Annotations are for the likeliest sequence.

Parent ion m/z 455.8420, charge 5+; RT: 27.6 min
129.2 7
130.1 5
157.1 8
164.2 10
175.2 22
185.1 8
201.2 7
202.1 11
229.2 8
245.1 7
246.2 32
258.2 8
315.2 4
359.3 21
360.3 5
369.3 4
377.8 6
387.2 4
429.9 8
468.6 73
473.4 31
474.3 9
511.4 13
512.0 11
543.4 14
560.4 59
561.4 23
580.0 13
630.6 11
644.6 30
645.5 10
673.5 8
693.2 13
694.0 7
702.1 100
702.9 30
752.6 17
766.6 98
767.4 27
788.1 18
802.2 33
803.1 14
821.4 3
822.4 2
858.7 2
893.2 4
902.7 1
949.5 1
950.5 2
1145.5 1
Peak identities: 175.2 y_1+, 246.2 y_2+, 359.3 y_3+, 473.4 y_4+, 560.4 y_5+, 673.5 y_6+, 258.2 b_2+, 580.0 b_10++, 644.6 b_11++, 429.9 b_11+++, 702.1 b_12++, 468.6 b_12+++, 766.6 b_13++, 511.4 b_13+++, 802.2 b_14++, 858.7 b_15++, 157.1 y_1-H2O+, 229.2 y_2-NH3+, 543.4 y_5-NH3+, 693.2 b_12-H2O++, 893.2 b_16-H2O++, 129.2 a_1+, 360.3 y_3+ iso1, 474.3 y_4+ iso1, 561.4 y_5+ iso1
Sequences that fit:
1. RTPVKDRFSAEDEALSNIAR (prob. 0.99)
Mods: none
Molecular formula: C96H159N31O33
Theoretical neutral mass: 2274.1717 Da
Error: +0.9 ppm
Share of listed intensity explained: 74%
Backbone bonds with an ion: 11 of 19
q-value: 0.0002
Protein match: Leucine-rich repeat flightless-interacting protein 2 (Lrrfip2, Q91WK0)
Precursor neutral mass: 2274.174 Da
Order not shown by the fragments: R1-T2, P3-A10

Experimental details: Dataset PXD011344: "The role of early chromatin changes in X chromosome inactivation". Origin (species): Mus musculus. Sample conditions: strain: TX1072 female embryonic stem cell line or derived clone; material: embryonic stem cell nuclear extract; extract: anti-FLAG immunoprecipitation, on-bead digest. Enzyme: trypsin. Recorded with HCD fragmentation (instrument: Orbitrap Fusion). The fragment scans are low resolution (about ±0.5 m/z).